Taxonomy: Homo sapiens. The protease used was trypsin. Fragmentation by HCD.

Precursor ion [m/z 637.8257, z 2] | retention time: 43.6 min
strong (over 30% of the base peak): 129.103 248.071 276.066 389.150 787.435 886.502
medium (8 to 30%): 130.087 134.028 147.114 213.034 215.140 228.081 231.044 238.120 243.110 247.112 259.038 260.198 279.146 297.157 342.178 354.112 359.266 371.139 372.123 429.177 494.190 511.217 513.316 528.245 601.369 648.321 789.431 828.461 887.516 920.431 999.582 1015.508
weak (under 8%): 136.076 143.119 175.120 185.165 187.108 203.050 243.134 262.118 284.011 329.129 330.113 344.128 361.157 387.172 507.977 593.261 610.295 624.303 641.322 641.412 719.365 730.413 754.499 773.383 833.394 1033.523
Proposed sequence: N(+0.98)C(+57.02)LVGENQVIK (confidence 99%)
Elemental formula: C53H91N15O19S
Calculated monoisotopic mass: 1273.6336 Da
Error: +2.5 ppm
Source protein: Tyrosine-protein kinase ITK/TSK (ITK, Q08881)
Residues: 487-497
Taxon: Homo sapiens
Residues the ladder does not order: N1-C2, N7-Q8
Peaks accounted for: 147.11 [y1], 260.20 [y2], 359.27 [y3], 601.37 [y5], 730.41 [y6], 787.44 [y7], 886.50 [y8], 999.58 [y9], 276.07 [b2], 389.15 [b3], 129.10 [y1-H2O], 130.09 [y1-NH3], 259.04 [b2-NH3], 371.14 [b3-H2O], 372.12 [b3-NH3], 248.07 [a2], 361.16 [a3], 243.11 [internal NQ], 342.18 [internal NQV], 429.18 [internal GENQ]